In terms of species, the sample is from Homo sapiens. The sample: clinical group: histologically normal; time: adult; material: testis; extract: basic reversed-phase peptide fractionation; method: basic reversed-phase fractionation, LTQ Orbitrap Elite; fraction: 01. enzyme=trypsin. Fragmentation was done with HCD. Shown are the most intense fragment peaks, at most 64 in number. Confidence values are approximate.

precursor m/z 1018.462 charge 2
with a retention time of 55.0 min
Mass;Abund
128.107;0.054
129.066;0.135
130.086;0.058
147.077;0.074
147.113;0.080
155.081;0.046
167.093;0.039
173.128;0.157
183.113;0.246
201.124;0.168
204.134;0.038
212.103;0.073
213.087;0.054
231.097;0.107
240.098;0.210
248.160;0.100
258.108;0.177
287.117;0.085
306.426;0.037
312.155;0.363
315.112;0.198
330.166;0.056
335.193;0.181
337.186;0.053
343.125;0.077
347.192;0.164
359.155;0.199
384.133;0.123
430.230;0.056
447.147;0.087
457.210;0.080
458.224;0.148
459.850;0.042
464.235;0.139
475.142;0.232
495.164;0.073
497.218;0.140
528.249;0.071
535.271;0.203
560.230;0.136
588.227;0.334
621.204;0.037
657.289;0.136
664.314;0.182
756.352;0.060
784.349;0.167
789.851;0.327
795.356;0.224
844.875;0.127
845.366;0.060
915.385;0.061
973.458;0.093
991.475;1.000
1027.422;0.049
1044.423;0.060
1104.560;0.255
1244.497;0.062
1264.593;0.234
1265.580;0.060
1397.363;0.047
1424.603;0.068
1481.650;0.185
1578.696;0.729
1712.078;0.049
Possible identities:
- VTEQPGC(cam)C(cam)LPVMEAESTK - confident
Formula: C83H138N22O31S3 | Theoretical neutral mass: 2034.9060 Da | Neutral mass: 2034.909 Da | Stretches of unproven order: V1-T2, G6-C7, P10-V11
Marked peaks: 130.09 = y1-NH3; 147.11 = y1; 155.08 = internal-PG; 173.13 = a2; 183.11 = b2-H2O; 201.12 = b2; 213.09 = internal-TE-H2O; 231.10 = internal-TE; 240.10 = internal-EQ-H2O; 248.16 = y2; 258.11 = internal-EQ; 312.16 = b3-H2O; 315.11 = internal-PGC(cam); 330.17 = b3; 335.19 = y3; 359.16 = internal-TEQ; 430.23 = a4; 457.21 = internal-PVME; 458.22 = b4; 464.24 = y4; 475.14 = internal-PGC(cam)C(cam); 528.25 = internal-PVMEA; 535.27 = y5; 588.23 = internal-PGC(cam)C(cam)L; 657.29 = internal-PVMEAE; 664.31 = y6; 789.85 = y14++; 795.36 = y7; 844.88 = y15-H2O++; 845.37 = y15-NH3++; 973.46 = y9-H2O; 991.48 = y9; 1104.56 = y10; 1264.59 = y11; 1481.65 = y13; 1578.70 = y14